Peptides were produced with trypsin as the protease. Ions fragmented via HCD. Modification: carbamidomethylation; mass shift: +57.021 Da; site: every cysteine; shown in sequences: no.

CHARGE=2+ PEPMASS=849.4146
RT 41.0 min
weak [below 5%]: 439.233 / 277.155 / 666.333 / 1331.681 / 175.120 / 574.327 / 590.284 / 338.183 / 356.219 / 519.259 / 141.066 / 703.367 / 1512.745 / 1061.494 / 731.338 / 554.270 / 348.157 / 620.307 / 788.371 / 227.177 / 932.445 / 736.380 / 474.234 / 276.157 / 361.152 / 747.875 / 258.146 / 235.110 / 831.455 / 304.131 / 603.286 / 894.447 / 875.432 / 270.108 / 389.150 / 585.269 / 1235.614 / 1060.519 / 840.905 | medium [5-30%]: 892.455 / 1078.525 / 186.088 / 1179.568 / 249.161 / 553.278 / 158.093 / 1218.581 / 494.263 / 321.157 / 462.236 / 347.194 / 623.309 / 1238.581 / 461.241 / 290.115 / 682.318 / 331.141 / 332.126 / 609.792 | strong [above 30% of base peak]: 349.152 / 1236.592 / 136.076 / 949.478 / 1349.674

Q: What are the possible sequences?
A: NAYIGTQ(+0.98)GPLENTYR, probability 0.99

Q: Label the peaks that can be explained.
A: 349.152 [b3]; 1236.592 [y11]; 136.076 [imm. Y]; 949.478 [y8]; 1349.674 [y12]; 892.455 [y7]; 1078.525 [y9]; 186.088 [b2]; 1179.568 [y10]; 249.161 [YI-CO internal]; 553.278 [y4]; 158.093 [a2]; 1218.581 [y11-H2O]; 321.157 [a3]; 462.236 [b4]; 682.318 [y5]; 331.141 [b3-H2O]; 332.126 [b3-NH3]; 609.792 [y11-H2O++]; 439.233 [y3]; 277.155 [YI internal]; 666.333 [y12-H2O++]; 175.120 [y1]; 590.284 [y10++]; 338.183 [y2]; 519.259 [b5]; 1512.745 [y13]; 1061.494 [y9-NH3]; 731.338 [b7-H2O]; 620.307 [b6]; 932.445 [y8-NH3]; 747.875 [y13-H2O++]; 235.110 [AY internal]; 603.286 [b6-NH3]; 875.432 [y7-NH3]; 1060.519 [y9-H2O]; 840.905 [prec-NH3++]

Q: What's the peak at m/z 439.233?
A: The peak at m/z 439.233 is the ion y3, which here means the last 3 residues (TYR), charge 1+.

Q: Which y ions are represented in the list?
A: y1, y2, y3, y4, y5, y7, y8, y9, y10, y11, y12 and y13.